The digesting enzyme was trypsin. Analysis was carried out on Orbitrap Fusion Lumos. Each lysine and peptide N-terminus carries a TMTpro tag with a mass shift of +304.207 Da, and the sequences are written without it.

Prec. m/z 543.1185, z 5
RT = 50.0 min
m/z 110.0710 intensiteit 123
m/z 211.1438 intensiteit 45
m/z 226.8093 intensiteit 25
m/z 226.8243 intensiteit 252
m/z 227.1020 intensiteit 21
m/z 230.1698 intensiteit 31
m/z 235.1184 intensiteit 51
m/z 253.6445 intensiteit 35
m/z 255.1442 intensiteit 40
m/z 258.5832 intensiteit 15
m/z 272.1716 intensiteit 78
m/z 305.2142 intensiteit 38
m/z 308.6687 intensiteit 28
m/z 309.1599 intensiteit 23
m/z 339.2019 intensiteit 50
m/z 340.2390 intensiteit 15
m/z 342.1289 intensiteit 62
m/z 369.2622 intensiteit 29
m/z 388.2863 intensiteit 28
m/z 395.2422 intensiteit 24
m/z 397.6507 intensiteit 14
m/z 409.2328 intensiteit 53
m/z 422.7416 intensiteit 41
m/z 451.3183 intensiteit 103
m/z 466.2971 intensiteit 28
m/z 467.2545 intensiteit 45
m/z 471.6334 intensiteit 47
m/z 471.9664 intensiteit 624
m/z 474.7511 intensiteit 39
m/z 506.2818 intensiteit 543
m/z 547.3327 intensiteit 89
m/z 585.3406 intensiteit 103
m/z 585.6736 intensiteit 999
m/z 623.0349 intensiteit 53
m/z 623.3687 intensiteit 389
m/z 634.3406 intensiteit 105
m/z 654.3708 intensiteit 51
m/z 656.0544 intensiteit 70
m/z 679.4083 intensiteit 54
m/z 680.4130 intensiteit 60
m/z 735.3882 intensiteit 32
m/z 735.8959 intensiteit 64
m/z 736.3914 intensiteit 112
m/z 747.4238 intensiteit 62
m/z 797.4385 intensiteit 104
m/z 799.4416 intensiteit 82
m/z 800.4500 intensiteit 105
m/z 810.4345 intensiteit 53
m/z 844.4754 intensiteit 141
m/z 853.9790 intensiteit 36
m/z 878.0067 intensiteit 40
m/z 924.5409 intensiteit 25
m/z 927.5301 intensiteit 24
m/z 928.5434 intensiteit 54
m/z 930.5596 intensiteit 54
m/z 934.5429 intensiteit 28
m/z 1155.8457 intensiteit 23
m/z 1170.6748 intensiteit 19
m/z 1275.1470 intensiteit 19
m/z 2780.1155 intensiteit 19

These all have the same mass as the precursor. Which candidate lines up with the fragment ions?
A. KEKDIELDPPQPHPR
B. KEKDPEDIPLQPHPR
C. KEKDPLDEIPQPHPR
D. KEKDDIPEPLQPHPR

B. Tally of matched b and y ions: 7 for A, 15 for B, 11 for C and 12 for D.

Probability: 99%
Fragment matches: 110.0710: imm H; 211.1438: IP internal; 227.1020: PE internal; 235.1184: PH internal; 253.6445: y4++; 255.1442: y2-NH3; 272.1716: y2; 305.2142: intact tag; 309.1599: y5-NH3++; 339.2019: PLQ internal; 342.1289: DPE internal; 369.2622: b1++; 409.2328: y3; 422.7416: y7++; 471.9664: b4+++; 506.2818: y4; 547.3327: b6+++; 585.6736: b7+++; 623.3687: b8+++; 634.3406: y5; 747.4238: y6; 844.4754: y7; 878.0067: b7++; 934.5429: b8++